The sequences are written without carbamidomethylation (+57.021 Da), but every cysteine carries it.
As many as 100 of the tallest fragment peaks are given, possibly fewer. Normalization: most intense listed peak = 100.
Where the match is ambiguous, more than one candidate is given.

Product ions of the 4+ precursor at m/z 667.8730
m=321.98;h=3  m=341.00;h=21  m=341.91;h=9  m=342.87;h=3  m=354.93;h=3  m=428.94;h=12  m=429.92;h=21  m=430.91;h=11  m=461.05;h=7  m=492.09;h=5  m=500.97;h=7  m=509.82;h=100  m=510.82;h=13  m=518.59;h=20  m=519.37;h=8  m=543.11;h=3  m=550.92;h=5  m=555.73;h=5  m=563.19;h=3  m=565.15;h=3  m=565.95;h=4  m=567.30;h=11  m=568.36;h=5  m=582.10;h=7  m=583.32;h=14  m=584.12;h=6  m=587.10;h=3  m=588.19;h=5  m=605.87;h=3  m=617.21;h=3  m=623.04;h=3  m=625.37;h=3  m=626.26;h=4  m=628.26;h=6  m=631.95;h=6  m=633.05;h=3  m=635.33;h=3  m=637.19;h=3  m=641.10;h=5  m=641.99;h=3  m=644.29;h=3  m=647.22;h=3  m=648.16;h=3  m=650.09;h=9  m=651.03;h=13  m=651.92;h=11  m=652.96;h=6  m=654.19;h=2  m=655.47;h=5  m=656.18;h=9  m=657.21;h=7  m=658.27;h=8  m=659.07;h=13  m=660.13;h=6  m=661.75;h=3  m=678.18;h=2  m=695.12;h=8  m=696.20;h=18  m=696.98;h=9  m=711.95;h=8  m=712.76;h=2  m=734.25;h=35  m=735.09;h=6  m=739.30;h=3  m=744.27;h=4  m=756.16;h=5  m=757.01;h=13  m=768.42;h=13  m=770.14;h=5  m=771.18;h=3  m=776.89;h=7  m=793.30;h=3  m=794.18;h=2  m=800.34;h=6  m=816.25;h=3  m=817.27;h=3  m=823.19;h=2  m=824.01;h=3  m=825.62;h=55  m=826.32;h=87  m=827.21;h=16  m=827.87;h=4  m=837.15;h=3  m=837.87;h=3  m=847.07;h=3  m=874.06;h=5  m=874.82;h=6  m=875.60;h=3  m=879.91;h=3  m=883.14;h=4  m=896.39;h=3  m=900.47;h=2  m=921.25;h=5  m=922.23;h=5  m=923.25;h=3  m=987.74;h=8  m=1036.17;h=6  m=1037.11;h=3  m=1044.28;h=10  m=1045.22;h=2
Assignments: 341.00 = y3, 509.82 = y9++, 567.30 = y10++ or b10-H2O++, 659.07 = b18+++, 711.95 = b13++, 734.25 = b20+++, 768.42 = b14++, 826.32 = b15++, 1044.28 = b19++
Shortlist:
- AVEKPIYNHVTGLLDPPELIQPPK (0.98)
Modified residues: none
Calculated monoisotopic mass: 2667.4636 Da
Precursor mass error: -0.3 ppm
Intensity explained: 34%
Cleavages seen: 7 of 23

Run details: Protein cleavage by trypsin. MS2 fragmentation method: CID. Fragment tolerance: 0.5 m/z.